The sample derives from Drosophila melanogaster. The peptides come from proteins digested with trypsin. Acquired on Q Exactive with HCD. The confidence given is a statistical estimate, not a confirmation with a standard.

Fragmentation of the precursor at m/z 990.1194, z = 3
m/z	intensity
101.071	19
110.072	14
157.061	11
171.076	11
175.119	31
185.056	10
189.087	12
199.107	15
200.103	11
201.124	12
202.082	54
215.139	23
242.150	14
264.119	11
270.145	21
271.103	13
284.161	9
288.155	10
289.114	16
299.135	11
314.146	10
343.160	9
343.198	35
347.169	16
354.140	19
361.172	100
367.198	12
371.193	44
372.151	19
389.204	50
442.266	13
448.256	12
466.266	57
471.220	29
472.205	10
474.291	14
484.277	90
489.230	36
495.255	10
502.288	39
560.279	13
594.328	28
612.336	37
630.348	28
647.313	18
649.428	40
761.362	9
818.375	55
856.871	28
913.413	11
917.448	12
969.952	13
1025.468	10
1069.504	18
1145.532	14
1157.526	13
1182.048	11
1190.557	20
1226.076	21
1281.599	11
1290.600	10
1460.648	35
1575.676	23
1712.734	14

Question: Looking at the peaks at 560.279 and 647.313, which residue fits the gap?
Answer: Gap: 87.034 | Match: serine (S) | Residue mass: 87.032

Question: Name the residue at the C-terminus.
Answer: R (arginine).

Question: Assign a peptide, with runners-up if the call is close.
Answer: SNSTQANQAQLLHN[Deamidated]GGGGSGGNVGNSGGVGDR (confidence 0.98)

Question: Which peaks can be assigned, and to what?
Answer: imm. Q (101.071), imm. H (110.072), y1 (175.119), b2-NH3 (185.056), b2 (202.082), b3-H2O (271.103), b3 (289.114), internal-QAN (314.146), y3 (347.169), b4-H2O (372.151), y6 (560.279), y7 (647.313), y8 (761.362), y9 (818.375), y20 2+ (856.871), y21 2+ (913.413), y10 (917.448), y22 2+ (969.952), y23-NH3 2+ (1025.468), y24 2+ (1069.504), y13 (1145.532), y26-NH3 2+ (1182.048), y26 2+ (1190.557), y27 2+ (1226.076), y28-NH3 2+ (1281.599), y18 (1460.648), y19 (1575.676), y20 (1712.734)